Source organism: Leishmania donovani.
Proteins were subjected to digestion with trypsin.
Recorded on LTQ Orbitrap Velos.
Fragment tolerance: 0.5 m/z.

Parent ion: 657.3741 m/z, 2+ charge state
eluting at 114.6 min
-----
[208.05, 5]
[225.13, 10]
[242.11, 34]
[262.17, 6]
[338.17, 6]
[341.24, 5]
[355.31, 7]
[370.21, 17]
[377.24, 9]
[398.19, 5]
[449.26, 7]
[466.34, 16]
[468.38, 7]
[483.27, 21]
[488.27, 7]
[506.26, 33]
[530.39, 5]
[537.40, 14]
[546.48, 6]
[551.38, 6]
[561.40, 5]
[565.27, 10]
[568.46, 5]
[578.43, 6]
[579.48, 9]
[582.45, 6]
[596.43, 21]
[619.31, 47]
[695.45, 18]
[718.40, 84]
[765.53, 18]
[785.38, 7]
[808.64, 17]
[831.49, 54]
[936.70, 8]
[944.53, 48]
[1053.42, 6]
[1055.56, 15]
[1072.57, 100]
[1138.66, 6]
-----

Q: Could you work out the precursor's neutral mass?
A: From (m/z − 1.00728) × 2 we get 1312.734 Da.

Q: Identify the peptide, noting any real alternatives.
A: LQQLIVIEDDK
Confidence: very high

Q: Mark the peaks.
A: 1072.57 y9 | 718.40 y6 | 831.49 y7 | 944.53 y8 | 619.31 y5 | 242.11 b2 | 506.26 y4 | 483.27 b4 | 596.43 b5 | 695.45 b6 | 370.21 b3 | 808.64 b7 | 466.34 b4-NH3 | 1055.56 y9-NH3 | 225.13 b2-NH3 | 579.48 b5-NH3 | 377.24 y3 | 488.27 y4-H2O | 578.43 b5-H2O | 262.17 y2 | 568.46 a5

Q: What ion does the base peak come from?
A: The peak at m/z 1072.57 is assigned to y9, which represents the last 9 residues (QLIVIEDDK), charge 1+.

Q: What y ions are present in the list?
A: y2, y3, y4, y5, y6, y7, y8 and y9.